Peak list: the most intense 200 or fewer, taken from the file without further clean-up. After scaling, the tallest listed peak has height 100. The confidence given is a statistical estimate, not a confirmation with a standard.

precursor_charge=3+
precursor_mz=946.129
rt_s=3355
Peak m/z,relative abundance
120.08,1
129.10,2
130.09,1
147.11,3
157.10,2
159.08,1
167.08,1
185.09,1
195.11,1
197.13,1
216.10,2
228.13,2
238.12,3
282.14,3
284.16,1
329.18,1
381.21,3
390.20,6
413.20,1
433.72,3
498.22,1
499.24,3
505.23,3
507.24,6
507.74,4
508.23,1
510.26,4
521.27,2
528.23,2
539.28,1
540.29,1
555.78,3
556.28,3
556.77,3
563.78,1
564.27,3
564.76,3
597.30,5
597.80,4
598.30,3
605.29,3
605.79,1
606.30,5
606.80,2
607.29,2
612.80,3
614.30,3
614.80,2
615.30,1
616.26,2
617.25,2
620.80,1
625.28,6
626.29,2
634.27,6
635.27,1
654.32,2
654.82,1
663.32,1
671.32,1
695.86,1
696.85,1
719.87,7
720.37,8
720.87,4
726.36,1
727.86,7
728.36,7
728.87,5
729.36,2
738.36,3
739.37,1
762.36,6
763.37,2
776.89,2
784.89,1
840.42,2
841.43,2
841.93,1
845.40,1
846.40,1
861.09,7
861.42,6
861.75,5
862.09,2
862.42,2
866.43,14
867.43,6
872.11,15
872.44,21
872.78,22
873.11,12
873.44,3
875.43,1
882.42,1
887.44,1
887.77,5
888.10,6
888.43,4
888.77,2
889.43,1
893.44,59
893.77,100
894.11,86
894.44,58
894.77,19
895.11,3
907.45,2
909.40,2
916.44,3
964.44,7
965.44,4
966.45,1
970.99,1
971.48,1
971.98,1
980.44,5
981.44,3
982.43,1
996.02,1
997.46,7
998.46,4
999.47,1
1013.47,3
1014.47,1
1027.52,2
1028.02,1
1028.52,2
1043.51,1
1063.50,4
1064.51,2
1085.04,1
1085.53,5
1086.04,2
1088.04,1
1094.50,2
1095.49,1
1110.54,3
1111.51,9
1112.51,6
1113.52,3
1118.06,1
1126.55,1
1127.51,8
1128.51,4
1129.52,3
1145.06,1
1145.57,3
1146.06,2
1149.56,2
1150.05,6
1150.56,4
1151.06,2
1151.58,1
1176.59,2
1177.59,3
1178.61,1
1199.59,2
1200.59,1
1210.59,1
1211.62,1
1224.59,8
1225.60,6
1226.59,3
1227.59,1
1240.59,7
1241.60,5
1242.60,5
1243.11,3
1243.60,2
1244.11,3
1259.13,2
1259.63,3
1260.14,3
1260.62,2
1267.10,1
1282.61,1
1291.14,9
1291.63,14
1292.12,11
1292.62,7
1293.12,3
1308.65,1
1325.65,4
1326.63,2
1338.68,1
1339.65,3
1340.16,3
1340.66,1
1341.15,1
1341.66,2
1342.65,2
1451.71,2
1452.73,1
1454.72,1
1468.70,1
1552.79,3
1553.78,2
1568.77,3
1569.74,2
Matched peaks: 147.11 is y1 | 390.20 is y3 | 505.23 is y4 | 634.27 is y5 | 762.36 is y6 | 964.44 is y8 | 1111.51 is y9 | 1224.59 is y10 | 612.80 is y10++ | 1451.71 is y12 | 726.36 is y12++ | 1552.79 is y13 | 776.89 is y13++ | 970.99 is y16++ | 1027.52 is y17++ | 1085.04 is y18++ | 1149.56 is y19++ | 1242.60 is y21++ | 1291.14 is y22++ | 861.09 is y22+++ | 1339.65 is y23++ | 893.44 is y23+++ | 159.08 is b2 | 539.28 is b6 | 129.10 is y1-H2O | 130.09 is y1-NH3 | 616.26 is y5-H2O | 1094.50 is y9-NH3 | 1259.13 is y22-CH4SO++ | 1282.61 is y22-NH3++ | 238.12 is b3-H2O | 521.27 is b6-H2O | 228.13 is a3 | 282.14 is int SPP | 284.16 is int PSV | 329.18 is int LTN | 381.21 is int PPSV | 413.20 is int PSVE | 510.26 is int PPSVE | 528.23 is int PSVED | 625.28 is int PPSVED | 120.08 is imm(F) | 626.29 is int PPSVED iso1 | 635.27 is y5 iso1 | 763.37 is y6 iso1 | 861.42 is y22+++ iso1 | 861.75 is y22+++ iso2 | 862.09 is y22+++ iso3 | 893.77 is y23+++ iso1 | 894.11 is y23+++ iso2 | 894.44 is y23+++ iso3 | 965.44 is y8 iso1 | 966.45 is y8 iso2 | 1028.02 is y17++ iso1 | 1028.52 is y17++ iso2 | 1112.51 is y9 iso1 | 1113.52 is y9 iso2 | 1225.60 is y10 iso1 | 1226.59 is y10 iso2 | 1227.59 is y10 iso3 | 1243.11 is y21++ iso1 | 1243.60 is y21++ iso2 | 1244.11 is y21++ iso3 | 1259.63 is y22-CH4SO++ iso1 | 1260.14 is y22-CH4SO++ iso2 | 1340.16 is y23++ iso1 | 1340.66 is y23++ iso2 | 1553.78 is y13 iso1
Peptide call: ASPPSVEDLQM(+15.99)LTNILFAMKEDNEK
Assignment confidence: 55%
Could also be: ASPPSVEDLQMLTNILFAM(+15.99)KEDNEK - 45%
Protein match: Fasciculation and elongation protein zeta-1 (FEZ1, Q99689); Species: Homo sapiens; Observed mass: 2835.365 Da

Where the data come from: Organism of origin: Homo sapiens. Protein digestion was performed with trypsin. Fragmentation type: HCD.